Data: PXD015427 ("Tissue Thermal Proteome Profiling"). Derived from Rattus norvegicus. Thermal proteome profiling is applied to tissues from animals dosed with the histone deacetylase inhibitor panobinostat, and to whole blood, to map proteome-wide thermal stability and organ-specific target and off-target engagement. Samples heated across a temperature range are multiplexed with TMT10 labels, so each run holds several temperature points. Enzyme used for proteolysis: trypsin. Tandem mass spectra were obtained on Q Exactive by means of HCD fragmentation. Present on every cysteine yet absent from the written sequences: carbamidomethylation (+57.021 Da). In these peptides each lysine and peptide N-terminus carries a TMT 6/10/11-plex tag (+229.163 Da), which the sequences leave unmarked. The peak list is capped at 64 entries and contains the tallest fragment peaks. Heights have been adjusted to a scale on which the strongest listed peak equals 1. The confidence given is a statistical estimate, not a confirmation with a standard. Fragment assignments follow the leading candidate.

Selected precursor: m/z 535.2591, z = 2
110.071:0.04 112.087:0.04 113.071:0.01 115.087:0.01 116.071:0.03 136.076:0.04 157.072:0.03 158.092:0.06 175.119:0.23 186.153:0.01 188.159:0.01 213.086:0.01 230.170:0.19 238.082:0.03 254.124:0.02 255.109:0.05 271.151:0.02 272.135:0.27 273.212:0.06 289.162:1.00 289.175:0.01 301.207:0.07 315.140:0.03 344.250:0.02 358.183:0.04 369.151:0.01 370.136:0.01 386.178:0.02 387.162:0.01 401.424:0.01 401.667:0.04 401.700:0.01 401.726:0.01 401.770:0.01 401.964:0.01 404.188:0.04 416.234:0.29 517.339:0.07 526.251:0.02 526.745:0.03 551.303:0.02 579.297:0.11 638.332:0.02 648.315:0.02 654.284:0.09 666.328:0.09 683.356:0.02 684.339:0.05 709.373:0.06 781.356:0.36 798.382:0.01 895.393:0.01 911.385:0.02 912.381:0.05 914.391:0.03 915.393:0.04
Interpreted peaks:
y1	175.119
y2	289.162
y3	404.188
y5	654.284
b1	301.207
b2	416.234
b3	579.297
b4	666.328
b5	781.356
b6	895.393
y1-NH3	158.092
y2-H2O	271.151
y2-NH3	272.135
y3-H2O	386.178
y3-NH3	387.162
b4-H2O	648.315
a1	273.212
a3	551.303
a4	638.332
p-H2O 2+	526.251
p-NH3 2+	526.745
R-NH3 immonium	112.087
Y immonium	136.076
whole tag	230.170
Top hit: ADYSN[Deamidated]NR
P(correct): 99%
Chemical formula: C41[13C]4H69N12[15N]O17 | Calculated mass: 1068.5039 Da | Error: -0.2 ppm | Explained intensity: 79% | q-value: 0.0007 | Precursor neutral mass: 1068.504 Da